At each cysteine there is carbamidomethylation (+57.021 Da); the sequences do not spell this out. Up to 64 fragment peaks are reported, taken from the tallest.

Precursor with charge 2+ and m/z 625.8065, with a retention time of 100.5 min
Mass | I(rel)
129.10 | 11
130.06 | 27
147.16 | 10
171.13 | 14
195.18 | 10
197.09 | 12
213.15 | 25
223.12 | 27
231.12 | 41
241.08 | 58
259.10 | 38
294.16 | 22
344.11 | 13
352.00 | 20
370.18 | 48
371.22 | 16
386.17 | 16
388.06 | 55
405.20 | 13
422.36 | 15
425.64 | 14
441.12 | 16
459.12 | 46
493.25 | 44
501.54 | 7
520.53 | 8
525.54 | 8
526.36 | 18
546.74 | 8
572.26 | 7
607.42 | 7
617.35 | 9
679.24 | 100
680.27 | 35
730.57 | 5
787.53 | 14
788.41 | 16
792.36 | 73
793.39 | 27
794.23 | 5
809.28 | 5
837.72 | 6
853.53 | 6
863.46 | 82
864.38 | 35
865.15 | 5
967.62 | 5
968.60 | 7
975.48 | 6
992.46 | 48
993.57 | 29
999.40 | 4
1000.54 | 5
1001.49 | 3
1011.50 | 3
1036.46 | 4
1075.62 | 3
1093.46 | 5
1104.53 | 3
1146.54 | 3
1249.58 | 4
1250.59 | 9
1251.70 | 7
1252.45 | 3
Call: [Acetyl]-DTEAIWAQFK, probable
PTMs: acetylation on the N-terminus
Elemental formula: C58H83N13O18
Precursor error: +0.4 ppm
Backbone bonds with an ion: 9 of 9
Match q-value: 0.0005
Protein: Vitellogenin 2 (vtg2, Q1MTC4)
Location: 347-356
Taxon: Danio rerio
Ions assigned: y1-H2O (129.10) | a1 or y1-NH3 (130.06) | y1 (147.16) | a2 (231.12) | b2-H2O (241.08) | b2 (259.10) | y2 (294.16) | b3 (388.06) | y3-NH3 (405.20) | y3 (422.36) | b4-H2O (441.12) | b4 (459.12) | y4 (493.25) | b5 (572.26) | y5 (679.24) | y5+i (680.27) | y6 (792.36) | y6+i (793.39) | y7 (863.46) | y7+i (864.38) | y8-NH3 (975.48) | y8 (992.46) | y8+i (993.57) | y9-H2O (1075.62) | y9 (1093.46) | b9 (1104.53)

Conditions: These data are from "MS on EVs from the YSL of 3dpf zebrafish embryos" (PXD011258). Species of origin: Danio rerio. Sample conditions: material: extracellular vesicles. Protease used: trypsin. Mass spectrometer LTQ Orbitrap, fragmentation HCD. Expect fragment mass errors of up to 0.5 m/z.